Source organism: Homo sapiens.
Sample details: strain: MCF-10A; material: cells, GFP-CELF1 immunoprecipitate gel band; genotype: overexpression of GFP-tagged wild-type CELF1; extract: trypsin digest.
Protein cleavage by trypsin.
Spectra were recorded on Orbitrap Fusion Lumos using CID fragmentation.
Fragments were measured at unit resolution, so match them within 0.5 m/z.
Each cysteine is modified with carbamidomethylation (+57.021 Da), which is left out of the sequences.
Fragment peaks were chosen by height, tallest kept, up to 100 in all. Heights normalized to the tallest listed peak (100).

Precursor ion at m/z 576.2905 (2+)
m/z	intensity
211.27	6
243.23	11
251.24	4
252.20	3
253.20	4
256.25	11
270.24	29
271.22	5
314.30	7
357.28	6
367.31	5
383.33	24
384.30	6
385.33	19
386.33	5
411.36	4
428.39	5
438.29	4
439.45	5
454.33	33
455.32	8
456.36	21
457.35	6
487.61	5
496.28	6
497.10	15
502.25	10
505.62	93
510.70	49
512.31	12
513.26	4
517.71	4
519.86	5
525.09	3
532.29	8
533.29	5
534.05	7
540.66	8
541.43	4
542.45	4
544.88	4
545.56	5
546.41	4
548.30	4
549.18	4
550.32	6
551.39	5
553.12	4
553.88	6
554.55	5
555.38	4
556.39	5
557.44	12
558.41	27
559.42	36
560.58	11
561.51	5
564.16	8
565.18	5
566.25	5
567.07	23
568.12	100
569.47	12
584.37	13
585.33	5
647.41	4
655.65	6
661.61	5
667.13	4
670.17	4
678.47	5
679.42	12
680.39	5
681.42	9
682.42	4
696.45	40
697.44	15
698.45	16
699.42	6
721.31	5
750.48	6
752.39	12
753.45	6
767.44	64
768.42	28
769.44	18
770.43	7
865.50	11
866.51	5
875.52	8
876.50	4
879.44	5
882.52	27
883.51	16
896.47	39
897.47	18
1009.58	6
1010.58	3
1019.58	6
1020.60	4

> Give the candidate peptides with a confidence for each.
AALEAQNALHN
ID confidence: 99%

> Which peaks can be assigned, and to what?
505.62 -> y_9++, 767.44 -> y_7+, 510.70 -> b_10++, 696.45 -> y_6+, 896.47 -> y_8+, 454.33 -> y_4+, 270.24 -> y_2+, 768.42 -> y_7+ iso1, 882.52 -> b_9+, 383.33 -> y_3+, 456.36 -> b_5+, 385.33 -> b_4+, 897.47 -> y_8+ iso1, 698.45 -> b_7+, 883.51 -> b_9+ iso1, 697.44 -> y_6+ iso1, 584.37 -> b_6+, 679.42 -> y_6-NH3+, 752.39 -> b_8-NH3+, 256.25 -> b_3+, 865.50 -> b_9-NH3+, 681.42 -> b_7-NH3+, 455.32 -> y_4+ iso1, 1019.58 -> b_10+, 750.48 -> y_7-NH3+, 357.28 -> a_4+, 699.42 -> b_7+ iso1, 1009.58 -> y_9+, 753.45 -> b_8-NH3+ iso1, 457.35 -> b_5+ iso1, 879.44 -> y_8-NH3+, 428.39 -> a_5+, 585.33 -> b_6+ iso1, 866.51 -> b_9-NH3+ iso1, 367.31 -> b_4-H2O+, 386.33 -> b_4+ iso1, 438.29 -> b_5-H2O+, 1020.60 -> b_10+ iso1, 253.20 -> y_2-NH3+, 682.42 -> b_7-NH3+ iso1, 1010.58 -> y_9+ iso1

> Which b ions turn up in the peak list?
b3, b4, b5, b6, b7, b9 and b10.